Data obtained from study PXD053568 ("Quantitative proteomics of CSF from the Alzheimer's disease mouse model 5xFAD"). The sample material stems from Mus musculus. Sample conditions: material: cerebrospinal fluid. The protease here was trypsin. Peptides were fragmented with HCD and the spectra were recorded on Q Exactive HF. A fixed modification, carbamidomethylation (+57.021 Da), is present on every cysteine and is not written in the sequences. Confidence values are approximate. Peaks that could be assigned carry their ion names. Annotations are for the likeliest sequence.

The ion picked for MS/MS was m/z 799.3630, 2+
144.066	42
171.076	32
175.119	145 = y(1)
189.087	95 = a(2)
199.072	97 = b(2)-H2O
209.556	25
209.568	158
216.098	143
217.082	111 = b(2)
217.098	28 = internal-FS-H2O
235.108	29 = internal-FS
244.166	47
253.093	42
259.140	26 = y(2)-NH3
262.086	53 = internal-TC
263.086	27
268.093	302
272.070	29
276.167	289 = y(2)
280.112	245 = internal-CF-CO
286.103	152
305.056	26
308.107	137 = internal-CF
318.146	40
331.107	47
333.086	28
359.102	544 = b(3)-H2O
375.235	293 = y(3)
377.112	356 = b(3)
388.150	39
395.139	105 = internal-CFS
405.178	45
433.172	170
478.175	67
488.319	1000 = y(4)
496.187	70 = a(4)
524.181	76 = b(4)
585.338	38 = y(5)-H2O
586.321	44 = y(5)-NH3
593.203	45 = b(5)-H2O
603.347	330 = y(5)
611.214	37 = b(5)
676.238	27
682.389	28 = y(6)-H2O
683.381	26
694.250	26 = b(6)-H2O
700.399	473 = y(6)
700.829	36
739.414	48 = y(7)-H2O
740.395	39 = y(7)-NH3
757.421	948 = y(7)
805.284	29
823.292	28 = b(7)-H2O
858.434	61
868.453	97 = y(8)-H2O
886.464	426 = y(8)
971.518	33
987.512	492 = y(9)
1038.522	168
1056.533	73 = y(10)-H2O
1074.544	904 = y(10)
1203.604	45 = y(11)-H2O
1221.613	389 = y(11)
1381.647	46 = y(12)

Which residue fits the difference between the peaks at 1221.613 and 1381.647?
That is a gap of 160.034, so it matches cysteine (C) with carbamidomethylation (residue mass 160.031).

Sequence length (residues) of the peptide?
Residues: 14.

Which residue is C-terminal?
The residue is arginine (R).

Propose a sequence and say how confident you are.
1) DTCFSTEGPN[Deamidated]LVTR, almost certain